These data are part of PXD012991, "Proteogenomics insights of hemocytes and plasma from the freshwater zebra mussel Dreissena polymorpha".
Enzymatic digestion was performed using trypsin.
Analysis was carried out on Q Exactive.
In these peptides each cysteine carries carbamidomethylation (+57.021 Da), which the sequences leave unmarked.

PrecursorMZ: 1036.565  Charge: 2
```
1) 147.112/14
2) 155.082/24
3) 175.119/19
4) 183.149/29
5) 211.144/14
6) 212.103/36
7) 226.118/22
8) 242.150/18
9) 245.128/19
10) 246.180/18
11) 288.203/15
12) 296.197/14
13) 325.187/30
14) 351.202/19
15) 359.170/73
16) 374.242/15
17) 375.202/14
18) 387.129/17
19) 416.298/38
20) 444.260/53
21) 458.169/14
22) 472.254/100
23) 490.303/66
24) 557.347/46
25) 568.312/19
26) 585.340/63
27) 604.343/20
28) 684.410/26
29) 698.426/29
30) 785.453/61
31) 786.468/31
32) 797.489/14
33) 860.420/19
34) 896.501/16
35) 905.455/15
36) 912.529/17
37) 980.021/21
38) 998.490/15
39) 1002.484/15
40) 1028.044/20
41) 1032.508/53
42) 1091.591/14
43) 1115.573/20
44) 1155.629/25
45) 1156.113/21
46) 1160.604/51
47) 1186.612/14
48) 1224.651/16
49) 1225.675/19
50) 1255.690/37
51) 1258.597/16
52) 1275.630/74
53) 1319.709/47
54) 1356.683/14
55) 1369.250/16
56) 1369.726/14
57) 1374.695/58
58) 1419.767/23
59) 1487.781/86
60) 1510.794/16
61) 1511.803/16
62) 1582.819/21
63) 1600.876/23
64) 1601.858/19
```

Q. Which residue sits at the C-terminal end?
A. K, that is, lysine.

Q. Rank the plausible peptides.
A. LPNFILVDKGQNENPFVK 99%

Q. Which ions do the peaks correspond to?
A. 147.112 = y1, 246.180 = y2, 490.303 = y4, 604.343 = y5, 1032.508 = y9, 1160.604 = y10, 1275.630 = y11, 1374.695 = y12, 1487.781 = y13, 1600.876 = y14, 980.021 = y17++, 211.144 = b2, 325.187 = b3, 472.254 = b4, 585.340 = b5, 698.426 = b6, 797.489 = b7, 912.529 = b8, 1225.675 = b11, 1582.819 = b14, 1258.597 = y11-NH3, 1356.683 = y12-H2O, 568.312 = b5-NH3, 905.455 = b16-NH3++, 183.149 = a2, 444.260 = a4, 557.347 = a5, 1028.044 = prec-NH3++, 212.103 = internal PN, 245.128 = internal PF, 359.170 = internal PNF, 374.242 = internal FIL, 375.202 = internal NFI, 684.410 = internal PNFILV

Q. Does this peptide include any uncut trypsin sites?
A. Cleavage was missed after K9, for a total of 1.

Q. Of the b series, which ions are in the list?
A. b2, b3, b4, b5, b6, b7, b8, b11 and b14.